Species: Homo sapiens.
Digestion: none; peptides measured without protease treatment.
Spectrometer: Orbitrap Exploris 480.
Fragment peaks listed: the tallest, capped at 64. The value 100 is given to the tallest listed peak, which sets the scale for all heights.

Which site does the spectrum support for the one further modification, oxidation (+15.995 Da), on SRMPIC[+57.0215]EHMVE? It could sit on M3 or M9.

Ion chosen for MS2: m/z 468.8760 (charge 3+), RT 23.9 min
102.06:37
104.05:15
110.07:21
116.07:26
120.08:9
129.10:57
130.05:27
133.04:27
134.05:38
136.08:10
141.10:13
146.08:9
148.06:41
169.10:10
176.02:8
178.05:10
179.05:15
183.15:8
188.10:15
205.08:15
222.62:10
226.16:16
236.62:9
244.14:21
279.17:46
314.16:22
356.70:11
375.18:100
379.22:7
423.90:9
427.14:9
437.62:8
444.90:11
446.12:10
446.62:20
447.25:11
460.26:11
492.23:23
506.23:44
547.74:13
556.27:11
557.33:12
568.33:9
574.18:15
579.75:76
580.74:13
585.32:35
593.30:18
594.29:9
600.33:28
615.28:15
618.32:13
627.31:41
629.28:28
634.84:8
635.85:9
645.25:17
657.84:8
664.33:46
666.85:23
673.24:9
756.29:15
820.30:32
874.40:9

With the modification at M9, the peptide reads SRMPIC[+57.0215]EHM[+15.9949]VE. The ion evidence from b3+ at 375.18, b8++ at 506.23 and b5+ at 585.32 matches a modified M9 and not a modification on M3.

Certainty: 0.99
Marked peaks: [(102.06, "imm. E"), (104.05, "imm. M"), (110.07, "imm. H"), (130.05, "y1-H2O+"), (133.04, "imm. C(cam)"), (148.06, "y1+"), (188.10, "b3++"), (236.62, "b4++"), (244.14, "b2+"), (375.18, "b3+"), (427.14, "int. C[+57.0215]EH"), (506.23, "b8++"), (574.18, "int. C[+57.0215]EHM[+15.9949]"), (579.75, "b9++"), (585.32, "b5+"), (629.28, "b10++"), (820.30, "y6+"), (874.40, "b7+")]